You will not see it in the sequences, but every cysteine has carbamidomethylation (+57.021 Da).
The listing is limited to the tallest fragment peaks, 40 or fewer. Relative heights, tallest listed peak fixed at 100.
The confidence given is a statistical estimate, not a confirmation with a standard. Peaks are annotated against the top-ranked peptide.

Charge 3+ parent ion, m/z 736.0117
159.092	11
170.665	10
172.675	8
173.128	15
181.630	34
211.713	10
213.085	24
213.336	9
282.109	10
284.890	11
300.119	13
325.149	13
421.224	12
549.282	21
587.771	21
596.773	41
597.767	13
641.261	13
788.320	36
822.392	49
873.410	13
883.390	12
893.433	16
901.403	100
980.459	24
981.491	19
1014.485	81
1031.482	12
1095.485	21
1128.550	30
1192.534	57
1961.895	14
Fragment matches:
421.22 → y3 +M[Oxidation]VR
549.28 → y4 +Q
822.39 → y6 +SW
893.43 → y7 +A
980.46 → y8 +S
1095.49 → y9 +D
1192.53 → y10 +P
596.77 → y10(2+)
788.32 → b7
901.40 → b8 +L
1014.49 → b9 +I
1031.48 → y9-CH4SO
587.77 → y10-H2O(2+)
883.39 → b8-H2O
873.41 → a8
213.09 → internal PD
282.11 → internal PDS-H2O
300.12 → internal PDS
159.09 → imm(W)
Peptide: SSAEHEFLIPDSASWQM[Oxidation]VR (0.99)
Precursor mass error: -1.3 ppm
Explained intensity: 74%
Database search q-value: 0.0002
Source protein: Putative Xaa-Pro aminopeptidase FRA1 (FRA1, Q07825)
Residues: 403-421
Taxon: Saccharomyces cerevisiae
Cleavage: one end was not made by the enzyme
Stretches of unproven order: S1-F7, S14-W15, M17-R19

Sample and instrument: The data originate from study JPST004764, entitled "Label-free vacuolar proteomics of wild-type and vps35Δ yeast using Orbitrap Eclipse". Sample: Saccharomyces cerevisiae. The study asks which proteins, especially retromer cargoes, accumulate in the vacuole when the retromer subunit Vps35 is missing. Vacuoles were isolated from wild-type and vps35 deletion budding yeast grown to stationary phase and compared by label-free proteomics. Conditions of this sample: strain: BY4741; material: isolated vacuoles; genotype: wild type; time: stationary phase. Protease: trypsin. Setup: Orbitrap Eclipse, HCD.